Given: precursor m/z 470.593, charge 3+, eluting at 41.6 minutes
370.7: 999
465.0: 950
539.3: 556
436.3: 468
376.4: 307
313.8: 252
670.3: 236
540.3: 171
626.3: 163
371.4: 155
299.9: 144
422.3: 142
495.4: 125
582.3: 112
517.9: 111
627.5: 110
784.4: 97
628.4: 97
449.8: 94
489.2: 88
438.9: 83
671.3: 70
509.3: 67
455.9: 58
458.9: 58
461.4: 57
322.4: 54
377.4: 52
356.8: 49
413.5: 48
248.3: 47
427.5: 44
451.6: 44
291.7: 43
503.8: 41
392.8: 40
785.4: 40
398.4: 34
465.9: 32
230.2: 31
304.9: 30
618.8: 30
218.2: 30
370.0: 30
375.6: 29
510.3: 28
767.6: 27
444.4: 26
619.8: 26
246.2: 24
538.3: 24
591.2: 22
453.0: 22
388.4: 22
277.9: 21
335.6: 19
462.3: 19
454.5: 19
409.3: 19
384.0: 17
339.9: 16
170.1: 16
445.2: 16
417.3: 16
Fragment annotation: 376.4 -> y1 +K(tmt) | 539.3 -> y2 +Y | 670.3 -> y3 +M | 784.4 -> y4 +N | 392.8 -> y4++ | 489.2 -> b3 +(tmt)-TGT | 626.3 -> b4 +H | 313.8 -> b4++ | 370.7 -> b5++ +N | 436.3 -> b6++ +M | 517.9 -> b7++ +Y | 377.4 -> y1 iso1 | 671.3 -> y3 iso1 | 785.4 -> y4 iso1
Best hit: (tmt)-TGTHNMYK(tmt) [high]
Monoisotopic mass: 1408.7539 Da
Backbone bonds with an ion: 5 of 7
Organism: Paratrimastix pyriformis
Neutral mass: 1408.757 Da
Order taken from the database: T1-T3

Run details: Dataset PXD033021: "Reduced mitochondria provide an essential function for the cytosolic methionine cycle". The sample material stems from Paratrimastix pyriformis. Sample details: material: cells; tmt channels: differential centrifugation subcellular fractions (LOPIT). The protease used was trypsin. Spectra from Orbitrap Fusion, fragmentation method CID. The fragment scans are low resolution (about ±0.5 m/z).